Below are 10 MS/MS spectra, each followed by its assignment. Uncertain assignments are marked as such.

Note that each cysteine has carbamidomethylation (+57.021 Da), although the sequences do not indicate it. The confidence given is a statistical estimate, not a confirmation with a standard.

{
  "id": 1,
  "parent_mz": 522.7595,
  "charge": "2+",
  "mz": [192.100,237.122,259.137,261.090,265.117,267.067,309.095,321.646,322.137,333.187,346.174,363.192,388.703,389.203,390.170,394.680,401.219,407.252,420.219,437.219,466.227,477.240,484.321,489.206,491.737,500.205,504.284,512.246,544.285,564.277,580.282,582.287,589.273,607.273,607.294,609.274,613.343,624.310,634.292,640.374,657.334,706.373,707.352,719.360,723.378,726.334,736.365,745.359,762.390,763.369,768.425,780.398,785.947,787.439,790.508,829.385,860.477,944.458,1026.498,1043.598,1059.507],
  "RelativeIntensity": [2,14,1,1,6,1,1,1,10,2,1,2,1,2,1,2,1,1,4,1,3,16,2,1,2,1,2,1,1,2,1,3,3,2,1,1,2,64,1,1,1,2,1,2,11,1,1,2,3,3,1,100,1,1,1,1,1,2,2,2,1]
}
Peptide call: unidentified

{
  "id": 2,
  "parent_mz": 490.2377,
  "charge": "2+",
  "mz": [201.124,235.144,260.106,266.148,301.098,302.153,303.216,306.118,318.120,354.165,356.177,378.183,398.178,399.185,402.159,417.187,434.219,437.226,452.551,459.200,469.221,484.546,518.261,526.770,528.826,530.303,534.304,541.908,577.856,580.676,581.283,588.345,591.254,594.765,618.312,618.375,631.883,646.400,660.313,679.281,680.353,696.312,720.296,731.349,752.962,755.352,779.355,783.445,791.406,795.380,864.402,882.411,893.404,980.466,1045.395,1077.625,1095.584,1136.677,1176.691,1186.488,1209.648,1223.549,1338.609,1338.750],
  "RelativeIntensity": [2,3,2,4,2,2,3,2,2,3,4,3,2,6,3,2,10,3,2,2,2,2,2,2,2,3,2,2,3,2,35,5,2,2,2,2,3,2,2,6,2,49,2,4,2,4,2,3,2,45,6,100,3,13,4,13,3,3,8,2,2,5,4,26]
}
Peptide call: PSVDFVCR
Reliability: near certain, 99%
Modified residues: only the fixed ones; Molecular formula: C42H66N12O13S; Cleavages seen: 5 of 7; From protein: Glutathione S-transferase LANCL1 (Lancl1, O89112); Location: 246-253
What each peak is: {"260.106": "VC internal", "266.148": "b3-H2O", "318.120": "y2-NH3", "399.185": "b4", "417.187": "y3-NH3", "434.219": "y3", "581.283": "y4", "679.281": "y5-NH3", "696.312": "y5", "795.380": "y6", "864.402": "y7-H2O", "882.411": "y7"}

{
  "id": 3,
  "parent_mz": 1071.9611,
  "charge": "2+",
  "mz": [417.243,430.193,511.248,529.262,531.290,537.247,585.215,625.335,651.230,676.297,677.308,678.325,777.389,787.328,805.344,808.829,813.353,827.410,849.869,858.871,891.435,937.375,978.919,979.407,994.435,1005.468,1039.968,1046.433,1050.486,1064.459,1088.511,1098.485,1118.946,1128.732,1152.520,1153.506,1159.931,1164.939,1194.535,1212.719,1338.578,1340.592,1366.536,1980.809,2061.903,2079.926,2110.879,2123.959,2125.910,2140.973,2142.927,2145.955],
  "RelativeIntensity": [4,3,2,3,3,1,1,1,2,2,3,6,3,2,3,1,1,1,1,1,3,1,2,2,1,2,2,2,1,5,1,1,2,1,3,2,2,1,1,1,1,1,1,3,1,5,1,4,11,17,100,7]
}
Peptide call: SVNEVMEWM[Dioxidation]NNVM[Oxidation]NAQAK
Reliability: long shot, 15%
Other contenders: SVNEVMEW[Dioxidation]MNNVM[Oxidation]NAQAK, long shot, 15%; SVNEVM[Dioxidation]EWMNNVM[Oxidation]NAQAK, long shot, 10%; anything else, toss-up, 60%
Same sequence; the site is what is uncertain.
What each peak is for the leading candidate: {"417.243": "y4", "430.193": "b4", "511.248": "b5-H2O", "529.262": "b5", "531.290": "y5", "678.325": "y6", "777.389": "y7", "891.435": "y8", "978.919": "y16++", "1005.468": "y9", "1039.968": "parent-CH4SO++", "1366.536": "b11", "2142.927": "parent"}

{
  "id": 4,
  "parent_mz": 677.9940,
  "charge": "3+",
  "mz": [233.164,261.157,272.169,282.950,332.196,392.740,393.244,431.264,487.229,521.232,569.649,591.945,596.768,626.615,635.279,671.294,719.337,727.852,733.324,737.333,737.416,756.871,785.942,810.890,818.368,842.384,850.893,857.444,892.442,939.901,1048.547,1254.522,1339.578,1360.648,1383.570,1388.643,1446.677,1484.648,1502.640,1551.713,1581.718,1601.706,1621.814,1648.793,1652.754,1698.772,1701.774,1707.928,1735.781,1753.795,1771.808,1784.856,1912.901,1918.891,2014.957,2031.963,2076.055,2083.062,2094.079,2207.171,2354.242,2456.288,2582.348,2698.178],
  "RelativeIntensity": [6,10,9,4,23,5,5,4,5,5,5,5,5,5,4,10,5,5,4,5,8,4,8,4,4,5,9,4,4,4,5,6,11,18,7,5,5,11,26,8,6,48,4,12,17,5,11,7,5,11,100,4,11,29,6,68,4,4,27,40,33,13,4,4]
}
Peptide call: LFAVVYHHGNSATGGHYTT
Reliability: near certain, 99%
Modified residues: none; Molecular formula: C92H130N26O27; Cleavages seen: 11 of 18; From protein: Ubiquitin carboxyl-terminal hydrolase 10 (Usp10, P52479); Location: 728-746
What each peak is: {"233.164": "a2", "261.157": "b2", "332.196": "b3", "431.264": "b4", "521.232": "y4", "635.279": "y6", "719.337": "b14-NH3++", "727.852": "b14++", "842.384": "y16-NH3++", "850.893": "y16++", "1339.578": "y13", "1484.648": "y14-H2O", "1502.640": "y14", "1601.706": "y15", "1648.793": "b16", "1753.795": "y17-H2O", "1771.808": "y17", "1912.901": "b18", "1918.891": "y18", "2031.963": "parent"}

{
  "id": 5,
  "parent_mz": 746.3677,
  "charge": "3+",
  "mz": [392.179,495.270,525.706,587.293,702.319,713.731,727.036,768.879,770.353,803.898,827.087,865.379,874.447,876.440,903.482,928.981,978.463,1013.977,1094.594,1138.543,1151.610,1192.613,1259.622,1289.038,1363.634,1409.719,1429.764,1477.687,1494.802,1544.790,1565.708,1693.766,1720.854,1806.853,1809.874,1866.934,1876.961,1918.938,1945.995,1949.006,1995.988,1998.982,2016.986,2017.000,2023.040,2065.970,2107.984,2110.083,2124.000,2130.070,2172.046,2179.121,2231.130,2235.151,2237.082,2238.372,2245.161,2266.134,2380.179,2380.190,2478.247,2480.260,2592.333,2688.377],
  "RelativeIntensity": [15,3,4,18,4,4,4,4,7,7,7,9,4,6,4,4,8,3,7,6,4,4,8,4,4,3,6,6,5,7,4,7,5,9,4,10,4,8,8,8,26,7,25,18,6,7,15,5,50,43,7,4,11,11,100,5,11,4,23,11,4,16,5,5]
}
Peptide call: no confident match

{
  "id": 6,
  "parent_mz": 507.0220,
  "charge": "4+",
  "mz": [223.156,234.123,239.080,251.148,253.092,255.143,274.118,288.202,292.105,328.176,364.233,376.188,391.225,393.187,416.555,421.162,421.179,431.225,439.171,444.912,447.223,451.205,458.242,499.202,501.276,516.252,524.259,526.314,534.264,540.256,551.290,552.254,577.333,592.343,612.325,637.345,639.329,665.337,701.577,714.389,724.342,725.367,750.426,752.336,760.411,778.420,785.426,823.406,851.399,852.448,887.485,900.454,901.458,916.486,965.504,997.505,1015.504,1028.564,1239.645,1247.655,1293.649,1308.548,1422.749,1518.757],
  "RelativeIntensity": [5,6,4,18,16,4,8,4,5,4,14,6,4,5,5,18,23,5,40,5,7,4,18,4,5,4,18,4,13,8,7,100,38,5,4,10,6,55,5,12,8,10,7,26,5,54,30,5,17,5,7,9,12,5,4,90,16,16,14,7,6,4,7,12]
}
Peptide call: HDWLILHIPDAHLW[Dioxidation]VK
Reliability: very likely, 85%
Other contenders: anything else, long shot, 15%
Modified residues: dioxidation on W14; Molecular formula: C97H141N25O23; Cleavages seen: 11 of 15; From protein: Small ribosomal subunit protein mS29 (Dap3, Q9ER88); Location: 141-156
What each peak is: {"223.156": "LH-CO internal", "251.148": "LH internal", "253.092": "b2", "364.233": "ILH internal", "416.555": "y10+++", "421.162": "b3-H2O", "421.179": "PDAH internal", "431.225": "LW[Dioxidation]V internal", "439.171": "b3", "447.223": "y3-NH3", "458.242": "b7++", "524.259": "a4", "534.264": "PDAHL internal", "540.256": "AHLW[Dioxidation] internal", "552.254": "b4", "577.333": "y4", "637.345": "a5", "665.337": "b5", "714.389": "y5", "750.426": "a6", "752.336": "PDAHLW[Dioxidation] internal", "760.411": "b6-H2O", "778.420": "b6", "785.426": "y6", "900.454": "y7", "997.505": "y8", "1028.564": "b8", "1247.655": "y10"}

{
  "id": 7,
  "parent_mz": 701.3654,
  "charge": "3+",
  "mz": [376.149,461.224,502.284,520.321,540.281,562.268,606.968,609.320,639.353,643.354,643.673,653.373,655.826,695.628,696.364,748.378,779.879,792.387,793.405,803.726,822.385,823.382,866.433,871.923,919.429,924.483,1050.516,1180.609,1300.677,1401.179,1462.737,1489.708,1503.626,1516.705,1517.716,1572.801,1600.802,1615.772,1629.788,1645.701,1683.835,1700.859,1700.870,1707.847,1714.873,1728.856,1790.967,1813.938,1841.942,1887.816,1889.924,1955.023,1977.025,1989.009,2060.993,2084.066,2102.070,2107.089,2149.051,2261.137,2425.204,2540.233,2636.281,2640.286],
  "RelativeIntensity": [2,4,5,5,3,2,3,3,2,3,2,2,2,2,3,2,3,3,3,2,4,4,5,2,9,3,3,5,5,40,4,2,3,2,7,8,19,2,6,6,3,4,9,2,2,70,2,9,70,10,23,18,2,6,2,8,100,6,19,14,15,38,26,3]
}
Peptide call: LVAHVSWELQHYHQLLE
Reliability: near certain, 99%
Modified residues: none; Molecular formula: C98H144N26O26; Cleavages seen: 10 of 16; From protein: Methionine--tRNA ligase, cytoplasmic (Mars1, Q68FL6); Location: 683-699
What each peak is: {"502.284": "y4", "520.321": "b5", "606.968": "y14+++", "792.387": "b13-NH3++", "1180.609": "y9", "1300.677": "b11", "1572.801": "a13", "1600.802": "b13", "1700.859": "a14", "1728.856": "b14", "1813.938": "a15", "1841.942": "b15", "1889.924": "y15", "1955.023": "b16", "1989.009": "y16", "2102.070": "parent"}

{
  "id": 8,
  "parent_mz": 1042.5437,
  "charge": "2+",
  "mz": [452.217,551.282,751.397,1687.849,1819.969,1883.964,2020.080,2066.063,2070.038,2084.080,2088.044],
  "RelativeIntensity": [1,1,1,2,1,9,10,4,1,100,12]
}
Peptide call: SLPVWLENHSAVTVVM[Oxidation]ASK
Reliability: very likely, 90%
Modified residues: oxidation on M16; Molecular formula: C93H150N24O28S; Cleavages seen: 5 of 18; From protein: Trifunctional purine biosynthetic protein adenosine-3 (Gart, Q64737); Location: 324-342
What each peak is: {"452.217": "y4", "551.282": "y5", "751.397": "y7", "1687.849": "y15", "1819.969": "y17-CH4SO", "1883.964": "y17", "2084.080": "parent"}

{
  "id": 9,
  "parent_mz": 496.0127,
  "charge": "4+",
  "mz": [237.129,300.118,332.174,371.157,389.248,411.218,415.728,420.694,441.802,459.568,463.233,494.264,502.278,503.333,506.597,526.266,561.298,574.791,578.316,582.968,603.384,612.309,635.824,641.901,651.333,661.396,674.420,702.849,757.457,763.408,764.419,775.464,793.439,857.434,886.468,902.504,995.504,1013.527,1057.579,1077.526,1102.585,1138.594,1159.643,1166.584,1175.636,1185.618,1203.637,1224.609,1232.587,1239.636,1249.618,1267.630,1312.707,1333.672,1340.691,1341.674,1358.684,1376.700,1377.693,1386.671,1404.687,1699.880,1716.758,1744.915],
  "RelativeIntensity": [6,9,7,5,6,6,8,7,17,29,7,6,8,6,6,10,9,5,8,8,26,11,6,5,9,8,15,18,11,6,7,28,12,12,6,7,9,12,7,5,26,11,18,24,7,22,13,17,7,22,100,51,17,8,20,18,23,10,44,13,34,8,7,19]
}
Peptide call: RRPVM[Oxidation]SNHTATHILNFA
Reliability: very likely, 85%
Other contenders: anything else, long shot, 15%
Modified residues: oxidation on M5; Molecular formula: C85H137N29O24S; Cleavages seen: 8 of 16; From protein: Alanine--tRNA ligase, cytoplasmic (Aars1, Q8BGQ7); Location: 598-614
What each peak is: {"332.174": "b8+++", "494.264": "y9++", "506.597": "b13+++", "574.791": "b10-H2O++", "702.849": "b12++", "793.439": "b7-CH4SO", "857.434": "b7", "886.468": "y8", "1077.526": "b9-H2O", "1102.585": "b10-CH4SO", "1138.594": "a10", "1166.584": "b10", "1203.637": "b11-CH4SO", "1239.636": "a11", "1249.618": "b11-H2O", "1267.630": "b11", "1340.691": "b12-CH4SO", "1376.700": "a12", "1386.671": "b12-H2O", "1404.687": "b12", "1744.915": "b15"}

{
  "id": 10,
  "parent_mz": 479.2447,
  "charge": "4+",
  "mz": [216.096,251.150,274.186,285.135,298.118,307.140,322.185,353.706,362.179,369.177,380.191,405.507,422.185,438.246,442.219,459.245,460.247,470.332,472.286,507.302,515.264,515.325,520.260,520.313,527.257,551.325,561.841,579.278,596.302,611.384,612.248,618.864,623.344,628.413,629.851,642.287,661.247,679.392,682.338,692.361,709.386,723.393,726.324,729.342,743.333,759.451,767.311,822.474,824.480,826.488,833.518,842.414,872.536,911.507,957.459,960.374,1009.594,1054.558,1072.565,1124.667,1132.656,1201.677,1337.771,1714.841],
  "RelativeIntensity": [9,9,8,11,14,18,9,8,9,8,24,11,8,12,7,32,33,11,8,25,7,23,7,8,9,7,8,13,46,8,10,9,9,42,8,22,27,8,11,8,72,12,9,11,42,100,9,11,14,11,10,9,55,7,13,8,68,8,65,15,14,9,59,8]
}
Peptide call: LEHFDTVYSILHHFR
Reliability: near certain, 99%
Modified residues: none; Molecular formula: C90H128N24O23; Cleavages seen: 10 of 14; From protein: Condensin complex subunit 1 (Ncapd2, Q8K2Z4); Location: 57-71
What each peak is: {"322.185": "y2", "362.179": "b3-H2O", "380.191": "b3", "442.219": "y3-NH3", "459.245": "y3", "527.257": "b4", "579.278": "y4-NH3", "596.302": "y4", "642.287": "b5", "692.361": "y5-NH3", "709.386": "y5", "743.333": "b6", "822.474": "y6", "1054.558": "y8-H2O", "1072.565": "y8"}

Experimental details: In terms of species, the sample is from Mus musculus. The protease here was trypsin. Analysis was carried out on timsTOF Pro. Multiply charged fragments may be listed at their singly charged m/z, since the data were charge-deconvoluted.